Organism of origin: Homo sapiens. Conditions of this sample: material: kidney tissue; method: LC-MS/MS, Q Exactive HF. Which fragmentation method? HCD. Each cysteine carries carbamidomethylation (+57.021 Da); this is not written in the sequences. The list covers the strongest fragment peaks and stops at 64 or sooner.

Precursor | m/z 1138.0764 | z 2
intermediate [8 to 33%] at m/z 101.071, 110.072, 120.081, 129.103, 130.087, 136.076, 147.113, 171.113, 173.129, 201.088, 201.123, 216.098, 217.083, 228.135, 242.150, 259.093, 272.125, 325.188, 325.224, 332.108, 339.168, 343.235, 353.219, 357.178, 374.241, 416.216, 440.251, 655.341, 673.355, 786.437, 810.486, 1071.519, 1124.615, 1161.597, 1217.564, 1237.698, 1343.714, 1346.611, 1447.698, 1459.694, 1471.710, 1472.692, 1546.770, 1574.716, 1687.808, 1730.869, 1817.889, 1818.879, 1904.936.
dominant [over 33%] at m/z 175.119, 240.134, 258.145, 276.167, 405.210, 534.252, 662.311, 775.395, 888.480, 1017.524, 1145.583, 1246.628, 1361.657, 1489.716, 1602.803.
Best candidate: VASLSSQLQDTQELLQEETR (0.99)
PTMs: none; Elemental formula: C94H159N27O38; Error: +1.9 ppm; Protein: Myosin-11 (MYH11, P35749); Observed mass: 2274.138 Da; Stretches of unproven order: V1-A2
Peak labels: 1489.716 y12 | 662.311 y5 | 1361.657 y11 | 775.395 y6 | 1602.803 y13 | 534.252 y4 | 1246.628 y10 | 258.145 b3 | 175.119 y1 | 1017.524 y8 | 888.480 y7 | 276.167 y2 | 1145.583 y9 | 240.134 b3-H2O | 405.210 y3 | 1472.692 y12-NH3 | 171.113 b2 | 1818.879 y15 iso1 | 201.123 internal SL | 1904.936 y16 | 357.178 internal LQD | 786.437 b8 | 673.355 b7 | 1817.889 y15 | 353.219 b4-H2O | 655.341 b7-H2O | 440.251 b5-H2O | 216.098 internal SQ | 173.129 internal SL-CO | 101.071 imm Q | 1730.869 y14 | 416.216 internal LSSQ | 242.150 internal QL | 1471.710 y12-H2O | 259.093 internal EE | 217.083 internal DT